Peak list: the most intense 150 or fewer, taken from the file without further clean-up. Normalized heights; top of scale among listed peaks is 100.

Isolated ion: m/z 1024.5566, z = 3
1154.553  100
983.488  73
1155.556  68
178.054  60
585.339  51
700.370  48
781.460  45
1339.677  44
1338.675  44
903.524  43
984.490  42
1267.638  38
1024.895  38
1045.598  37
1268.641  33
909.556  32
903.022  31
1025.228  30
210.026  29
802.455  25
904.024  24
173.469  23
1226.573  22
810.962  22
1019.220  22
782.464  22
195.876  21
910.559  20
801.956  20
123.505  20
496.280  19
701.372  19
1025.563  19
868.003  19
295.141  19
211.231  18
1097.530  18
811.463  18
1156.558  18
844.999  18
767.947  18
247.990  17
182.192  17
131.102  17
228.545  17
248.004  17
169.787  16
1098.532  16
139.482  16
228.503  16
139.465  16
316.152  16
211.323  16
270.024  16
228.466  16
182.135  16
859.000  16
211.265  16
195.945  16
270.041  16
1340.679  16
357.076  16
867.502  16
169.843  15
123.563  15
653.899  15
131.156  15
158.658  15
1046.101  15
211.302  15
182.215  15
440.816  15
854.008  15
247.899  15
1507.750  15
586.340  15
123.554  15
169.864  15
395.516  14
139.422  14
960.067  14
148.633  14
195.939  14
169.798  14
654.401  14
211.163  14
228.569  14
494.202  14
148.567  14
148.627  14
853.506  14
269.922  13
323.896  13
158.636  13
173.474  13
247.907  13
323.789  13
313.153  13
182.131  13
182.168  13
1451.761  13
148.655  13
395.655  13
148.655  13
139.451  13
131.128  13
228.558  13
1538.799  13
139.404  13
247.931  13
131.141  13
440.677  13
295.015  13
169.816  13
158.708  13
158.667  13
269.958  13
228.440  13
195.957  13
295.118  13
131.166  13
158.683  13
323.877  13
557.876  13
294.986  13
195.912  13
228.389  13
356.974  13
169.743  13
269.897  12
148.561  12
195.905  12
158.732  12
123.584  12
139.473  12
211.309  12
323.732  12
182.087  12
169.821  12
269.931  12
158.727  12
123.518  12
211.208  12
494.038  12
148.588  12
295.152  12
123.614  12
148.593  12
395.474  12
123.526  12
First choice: TDVIRPVKPNTIAQSIAIGNPADGFYSVK (90%)
Mods: none
Formula: C138H223N37O42
Calculated monoisotopic mass: 3070.6451 Da
Share of listed intensity explained: 38%
Cleavages seen: 13 of 28
Order not fixed by the main ion series: T1-V3, I4-R5, P6-V7, P9-Q14, P21-D23, G24-F25, Y26-K29
Annotated peaks: 496.280 = y4; 700.370 = y6; 983.488 = y9; 1097.530 = y10; 1154.553 = y11; 1267.638 = y12; 1338.675 = y13; 1451.761 = y14; 1538.799 = y15; 316.152 = b3; 585.339 = b5; 781.460 = b7; 909.556 = b8; 810.962 = b15(2+); 867.502 = b16(2+); 903.022 = b17(2+); 801.956 = b15-H2O(2+); 802.455 = b15-NH3(2+); 295.141 = internal-PNT-H2O; 313.153 = internal-PNT; 586.340 = b5+i; 701.372 = y6+i; 782.464 = b7+i; 811.463 = b15(2+)+i; 868.003 = b16(2+)+i; 903.524 = b17(2+)+i; 904.024 = b17(2+)+2i; 910.559 = b8+i; 984.490 = y9+i; 1098.532 = y10+i; 1155.556 = y11+i; 1156.558 = y11+2i; 1268.641 = y12+i; 1339.677 = y13+i; 1340.679 = y13+2i

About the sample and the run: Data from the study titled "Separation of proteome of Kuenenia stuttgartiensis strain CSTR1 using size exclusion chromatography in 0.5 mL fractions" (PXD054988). Sample source (organism): Candidatus Kuenenia stuttgartensis. The sample: run type: fraction series; strain: CSTR1; material: cell extract; extract: size exclusion fraction F17 (0.5 mL); fraction: F17. Proteins were proteolysed with trypsin. The peptide ions were fragmented by HCD; the mass spectrometer was Orbitrap Fusion.